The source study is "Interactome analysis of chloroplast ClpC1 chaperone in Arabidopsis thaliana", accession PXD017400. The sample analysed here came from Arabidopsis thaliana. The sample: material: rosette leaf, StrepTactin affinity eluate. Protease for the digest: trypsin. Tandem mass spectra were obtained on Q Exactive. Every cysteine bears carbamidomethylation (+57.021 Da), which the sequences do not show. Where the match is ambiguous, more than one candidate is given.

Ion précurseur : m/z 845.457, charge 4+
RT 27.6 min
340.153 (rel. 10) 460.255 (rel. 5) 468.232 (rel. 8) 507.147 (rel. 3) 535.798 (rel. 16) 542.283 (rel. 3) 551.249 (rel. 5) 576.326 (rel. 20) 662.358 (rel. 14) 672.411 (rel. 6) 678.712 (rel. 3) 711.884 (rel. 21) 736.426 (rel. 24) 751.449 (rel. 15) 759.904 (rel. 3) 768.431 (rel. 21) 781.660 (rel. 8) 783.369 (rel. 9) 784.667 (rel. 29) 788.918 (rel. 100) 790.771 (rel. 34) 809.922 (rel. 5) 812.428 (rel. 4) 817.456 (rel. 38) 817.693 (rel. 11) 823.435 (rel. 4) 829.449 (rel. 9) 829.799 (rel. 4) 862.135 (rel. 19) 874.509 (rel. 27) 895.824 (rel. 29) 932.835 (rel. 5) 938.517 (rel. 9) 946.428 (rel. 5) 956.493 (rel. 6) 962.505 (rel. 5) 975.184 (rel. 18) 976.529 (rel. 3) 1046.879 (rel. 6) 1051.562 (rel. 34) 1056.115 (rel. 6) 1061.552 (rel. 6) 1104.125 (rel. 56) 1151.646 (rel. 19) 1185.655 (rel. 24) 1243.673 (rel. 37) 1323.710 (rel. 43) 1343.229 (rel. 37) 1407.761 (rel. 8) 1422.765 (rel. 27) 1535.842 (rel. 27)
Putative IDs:
1. (+42.01)-ALPNQQTVDYPSFKLVIVGDGGTGKTTFVKR [90%]
Calculated mass: 3377.7983 Da; Cleavages seen: 12 of 30; Order not shown by the fragments: A1-L2, P3-Q5, V8-D9, P11-K14, L15-V16, G19-D20, G21-K25, T26-R31
Fragment matches: {"internal PSFK": 460.255, "y11^2": 576.326, "y13^2": 662.358, "y14^2": 711.884, "y21^3": 736.426, "y6": 751.449, "y15-NH3^2": 759.904, "y15^2": 768.431, "y29^4": 788.918, "y22^3": 790.771, "y24^3": 862.135, "y17^2": 874.509, "y25^3": 895.824, "y26^3": 938.517, "y29^3": 1051.562, "y21^2": 1104.125, "y11": 1151.646, "y22^2": 1185.655, "y13": 1323.710, "y25^2": 1343.229, "y14": 1422.765, "y15": 1535.842}